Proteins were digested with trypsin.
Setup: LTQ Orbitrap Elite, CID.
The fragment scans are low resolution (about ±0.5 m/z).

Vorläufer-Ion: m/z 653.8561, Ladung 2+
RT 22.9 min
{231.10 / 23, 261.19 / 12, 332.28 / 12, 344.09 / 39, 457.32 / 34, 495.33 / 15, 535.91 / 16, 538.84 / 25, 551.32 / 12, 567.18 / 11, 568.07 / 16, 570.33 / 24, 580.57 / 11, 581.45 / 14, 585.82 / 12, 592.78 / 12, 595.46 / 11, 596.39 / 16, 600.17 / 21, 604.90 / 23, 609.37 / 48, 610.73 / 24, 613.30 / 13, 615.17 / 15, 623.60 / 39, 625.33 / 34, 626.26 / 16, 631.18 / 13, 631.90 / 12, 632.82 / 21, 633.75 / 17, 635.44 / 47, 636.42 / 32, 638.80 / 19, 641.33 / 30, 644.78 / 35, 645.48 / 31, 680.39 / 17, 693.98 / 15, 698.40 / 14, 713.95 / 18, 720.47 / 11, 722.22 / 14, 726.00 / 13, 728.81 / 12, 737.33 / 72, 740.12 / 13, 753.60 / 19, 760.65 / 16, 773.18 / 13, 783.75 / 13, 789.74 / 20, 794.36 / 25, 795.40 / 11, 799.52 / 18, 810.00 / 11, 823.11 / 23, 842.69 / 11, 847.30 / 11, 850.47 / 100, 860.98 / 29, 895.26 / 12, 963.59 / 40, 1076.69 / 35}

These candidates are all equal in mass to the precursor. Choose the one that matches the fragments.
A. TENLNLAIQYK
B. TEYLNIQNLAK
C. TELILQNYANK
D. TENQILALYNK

The peptide is TELILQNYANK (C).

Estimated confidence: 99%
Fragment assignments: 231.10 b2, 261.19 y2, 332.28 y3, 344.09 b3, 457.32 b4, 495.33 y4, 538.84 y9++, 570.33 b5, 609.37 y5, 644.78 prec-H2O++, 680.39 b6-H2O, 698.40 b6, 737.33 y6, 850.47 y7, 963.59 y8, 1076.69 y9